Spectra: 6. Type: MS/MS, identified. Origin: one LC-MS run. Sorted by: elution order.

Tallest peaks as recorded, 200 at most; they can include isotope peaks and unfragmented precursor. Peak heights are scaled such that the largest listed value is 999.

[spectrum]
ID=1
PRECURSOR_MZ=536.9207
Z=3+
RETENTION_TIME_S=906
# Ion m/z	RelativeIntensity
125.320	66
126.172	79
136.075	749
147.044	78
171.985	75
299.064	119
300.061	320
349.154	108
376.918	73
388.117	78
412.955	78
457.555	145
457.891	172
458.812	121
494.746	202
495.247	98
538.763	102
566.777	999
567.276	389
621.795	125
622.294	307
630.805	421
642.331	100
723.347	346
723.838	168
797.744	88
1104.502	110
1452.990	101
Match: YGQQGSGSGQSPSRGR - 0.90
Peak annotations:
imm. Y 136.075
b3 349.154
y10^2 494.746
y10^2+i 495.247
y12^2 566.777
y12^2+i 567.276
y13-H2O^2 621.795
y13-NH3^2 622.294
y13^2 630.805
y6-NH3 642.331
y15^2 723.347

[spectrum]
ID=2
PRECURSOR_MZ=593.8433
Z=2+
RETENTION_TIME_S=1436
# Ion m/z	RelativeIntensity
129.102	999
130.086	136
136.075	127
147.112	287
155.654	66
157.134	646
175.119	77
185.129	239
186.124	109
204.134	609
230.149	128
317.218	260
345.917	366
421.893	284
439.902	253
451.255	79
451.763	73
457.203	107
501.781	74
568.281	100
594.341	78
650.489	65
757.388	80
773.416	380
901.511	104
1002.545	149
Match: ALTKDNNLLGK - 0.99
Peak annotations:
y1-H2O 129.102
y1-NH3 130.086
y1 147.112
a2 157.134
b2 185.129
y2-H2O 186.124
y2 204.134
int. TK 230.149
y3 317.218
y8^2 451.255
int. DNNL 457.203
y9^2 501.781
b7 757.388
y7 773.416
y8 901.511
y9 1002.545

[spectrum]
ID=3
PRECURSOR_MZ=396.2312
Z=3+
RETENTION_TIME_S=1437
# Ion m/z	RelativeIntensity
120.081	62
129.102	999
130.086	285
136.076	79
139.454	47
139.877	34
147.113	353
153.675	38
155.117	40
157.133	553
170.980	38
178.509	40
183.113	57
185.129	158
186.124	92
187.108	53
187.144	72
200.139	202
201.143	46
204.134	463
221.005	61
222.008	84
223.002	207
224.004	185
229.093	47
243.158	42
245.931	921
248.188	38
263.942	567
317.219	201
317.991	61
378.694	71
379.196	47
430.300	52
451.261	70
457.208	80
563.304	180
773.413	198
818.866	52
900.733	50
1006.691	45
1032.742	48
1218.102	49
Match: ALTKDNNLLGK - 0.99
Peak annotations:
y1-H2O 129.102
y1-NH3 130.086
y1 147.113
a2 157.133
b2 185.129
y2-H2O 186.124
y2-NH3 187.108
y2 204.134
y3 317.219
y7-NH3^2 378.694
y7-NH3^2+i 379.196
y4 430.300
y8^2 451.261
y7 773.413

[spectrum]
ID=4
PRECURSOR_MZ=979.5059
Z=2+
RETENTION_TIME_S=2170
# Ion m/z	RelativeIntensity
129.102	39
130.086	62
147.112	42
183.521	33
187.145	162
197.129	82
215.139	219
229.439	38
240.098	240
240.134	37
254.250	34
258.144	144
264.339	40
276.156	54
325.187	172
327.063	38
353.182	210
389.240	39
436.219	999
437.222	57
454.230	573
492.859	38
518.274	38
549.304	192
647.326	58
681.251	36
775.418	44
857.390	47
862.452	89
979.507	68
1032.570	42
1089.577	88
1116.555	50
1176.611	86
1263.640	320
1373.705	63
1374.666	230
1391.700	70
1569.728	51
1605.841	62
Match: [Gln->pyro-Glu]-QQITIQSSGGLSKEEIEK - 0.99
Peak annotations:
y1-H2O 129.102
y1-NH3 130.086
y1 147.112
int. IT-CO 187.145
int. IT-H2O 197.129
int. IT 215.139
b2 240.098
y2-H2O 258.144
y2 276.156
a3 325.187
b3 353.182
y3 389.240
b4-H2O 436.219
b4-H2O+i 437.222
b4 454.230
b5-H2O 549.304
y5 647.326
y6 775.418
y7 862.452
parent^2 979.507
y10 1089.577
y11 1176.611
y12 1263.640
y13-H2O 1373.705
y13-NH3 1374.666
y13 1391.700
y15 1605.841

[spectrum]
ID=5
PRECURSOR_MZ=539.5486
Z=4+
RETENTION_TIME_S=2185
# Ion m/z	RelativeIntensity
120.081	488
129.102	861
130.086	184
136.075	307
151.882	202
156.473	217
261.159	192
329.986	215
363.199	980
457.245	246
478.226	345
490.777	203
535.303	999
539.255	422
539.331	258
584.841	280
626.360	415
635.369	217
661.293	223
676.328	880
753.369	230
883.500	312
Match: SGLKIGRIEDVTPIPTDSTR - 0.90
Peak annotations:
y3 363.199
y4 478.226
b10^2 535.303
b11^2 584.841
b12-H2O^2 626.360
b12^2 635.369
y6 676.328

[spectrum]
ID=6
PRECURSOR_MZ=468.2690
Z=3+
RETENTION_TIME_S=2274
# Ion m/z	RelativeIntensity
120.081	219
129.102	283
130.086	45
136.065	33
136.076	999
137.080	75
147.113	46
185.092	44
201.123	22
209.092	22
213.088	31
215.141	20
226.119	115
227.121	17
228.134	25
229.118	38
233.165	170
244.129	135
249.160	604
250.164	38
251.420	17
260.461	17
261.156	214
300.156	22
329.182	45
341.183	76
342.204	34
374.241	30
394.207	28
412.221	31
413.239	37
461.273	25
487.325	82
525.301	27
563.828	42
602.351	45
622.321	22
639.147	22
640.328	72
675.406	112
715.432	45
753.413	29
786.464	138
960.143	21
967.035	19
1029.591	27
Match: YLPDKAIDLLNK - 0.99
Peak annotations:
y1-H2O 129.102
y1-NH3 130.086
imm. Y 136.076
imm. Y+i 137.080
y1 147.113
int. PD-CO 185.092
int. ID-CO 201.123
int. PD 213.088
int. LN 228.134
int. ID 229.118
y2-NH3 244.129
a2 249.160
a2+i 250.164
y2 261.156
int. AID 300.156
int. PDK 341.183
int. IDL 342.204
y3 374.241
int. PDKA 412.221
int. AIDL 413.239
y4 487.325
int. PDKAI 525.301
y10^2 563.828
y5 602.351
int. PDKAID 640.328
y6 715.432
y7 786.464
y9 1029.591

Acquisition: The analysed material came from Plasmodium falciparum 3D7. Recorded for this sample: material: infected red blood cells, mid-trophozoite stage; genotype: PTP7-GFP endogenous tag; treatment: GFP-Trap pull-down of PTP7-GFP; time: mid-trophozoite stage; medium: RPMI 1640 with human serum and AlbuMAX II, human red blood cells; extract: co-immunoprecipitation eluate (GFP-Trap). Proteolytic enzyme: trypsin. Recorded on Q Exactive HF.